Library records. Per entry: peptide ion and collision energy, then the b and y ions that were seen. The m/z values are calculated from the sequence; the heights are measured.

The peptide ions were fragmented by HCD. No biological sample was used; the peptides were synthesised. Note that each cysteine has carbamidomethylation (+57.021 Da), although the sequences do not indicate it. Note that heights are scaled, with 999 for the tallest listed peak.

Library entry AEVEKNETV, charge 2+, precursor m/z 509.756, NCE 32
118.09=221 y1
201.09=999 b2
219.13=215 y2
300.16=94 b3
409.72=34 y7^2+
429.20=60 b4
451.22=15 b8^2+
462.22=31 y4
557.29=23 b5
590.31=270 y5
671.34=49 b6
719.36=327 y6
800.38=203 b7
818.43=445 y7
901.43=48 b8
947.47=21 y8

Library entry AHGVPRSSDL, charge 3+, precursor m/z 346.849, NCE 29
132.10=382 y1
209.10=999 b2
266.12=238 b3
309.68=45 b6^2+
365.19=159 b4
396.71=116 b8^2+
454.22=335 b9^2+

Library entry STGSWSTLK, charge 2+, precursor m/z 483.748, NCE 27
147.11=52 y1
189.09=380 b2
246.11=15 b3
260.20=34 y2
317.68=8 y5^2+
333.14=20 b4
361.20=9 y6^2+
361.24=40 y3
389.71=6 y7^2+
440.23=62 y8^2+
448.28=104 y4
519.22=9 b5
634.36=131 y5
721.39=134 y6
778.41=999 y7
879.46=39 y8

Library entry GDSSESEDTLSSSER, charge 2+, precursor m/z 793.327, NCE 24
175.12=75 y1
260.09=90 b3
347.12=151 b4
391.19=186 y3
476.16=174 b5
478.23=291 y4
565.26=789 y5
663.79=90 y12^2+
678.34=378 y6
707.30=119 y13^2+
779.39=302 y7
807.26=120 b8
894.42=503 y8
1021.40=117 b10
1023.46=539 y9
1110.49=999 y10
1239.53=241 y11
1326.57=130 y12